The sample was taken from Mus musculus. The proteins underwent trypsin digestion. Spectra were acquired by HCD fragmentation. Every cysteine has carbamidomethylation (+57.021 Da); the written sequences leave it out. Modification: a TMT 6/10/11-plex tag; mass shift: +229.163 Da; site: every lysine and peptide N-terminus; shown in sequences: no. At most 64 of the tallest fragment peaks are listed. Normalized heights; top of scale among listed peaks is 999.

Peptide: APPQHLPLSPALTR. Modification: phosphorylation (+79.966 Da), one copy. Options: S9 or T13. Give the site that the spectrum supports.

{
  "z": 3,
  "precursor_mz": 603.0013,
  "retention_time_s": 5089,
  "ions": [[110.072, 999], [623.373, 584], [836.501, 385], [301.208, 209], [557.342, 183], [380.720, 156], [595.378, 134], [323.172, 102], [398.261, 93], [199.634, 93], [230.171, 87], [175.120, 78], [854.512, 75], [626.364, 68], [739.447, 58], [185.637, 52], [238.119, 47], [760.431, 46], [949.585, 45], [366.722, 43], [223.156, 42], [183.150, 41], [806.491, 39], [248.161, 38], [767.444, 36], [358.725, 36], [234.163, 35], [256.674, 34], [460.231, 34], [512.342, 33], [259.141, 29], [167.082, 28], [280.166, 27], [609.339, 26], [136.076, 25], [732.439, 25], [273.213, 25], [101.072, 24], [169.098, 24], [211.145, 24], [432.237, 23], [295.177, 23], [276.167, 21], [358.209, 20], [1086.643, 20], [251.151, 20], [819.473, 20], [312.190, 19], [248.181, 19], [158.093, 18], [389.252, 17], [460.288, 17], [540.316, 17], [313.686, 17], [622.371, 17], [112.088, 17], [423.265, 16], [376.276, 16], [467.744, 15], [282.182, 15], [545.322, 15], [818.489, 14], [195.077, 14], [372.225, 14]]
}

y2 at 276.167, y3 at 389.252 and y5 at 557.342 can be matched with the modification on S9, but not with it on T13. site: S9 | peptide: APPQHLPLS[Phospho]PALTR.

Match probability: 99%
Peaks accounted for:
- 101.072: imm Q
- 110.072: imm H
- 112.088: imm R-NH3
- 158.093: y1-NH3
- 169.098: int(PA)
- 175.120: y1
- 183.150: int(LP-CO)
- 211.145: int(LP)
- 223.156: int(HL-CO)
- 230.171: tag ion
- 251.151: int(HL)
- 259.141: y2-NH3
- 273.213: a1
- 276.167: y2
- 282.182: int(PAL)
- 301.208: b1
- 313.686: y6-H3PO4^2
- 323.172: int(PPQ)
- 372.225: y3-NH3
- 380.720: b5^2
- 389.252: y3
- 398.261: b2
- 460.231: int(PPQH)
- 460.288: y4
- 467.744: y8^2
- 540.316: y5-NH3
- 557.342: y5
- 595.378: a4
- 623.373: b4
- 626.364: y6-H3PO4
- 732.439: a5
- 739.447: y7-H3PO4
- 760.431: b5
- 836.501: y8-H3PO4
- 949.585: y9-H3PO4
- 1086.643: y10-H3PO4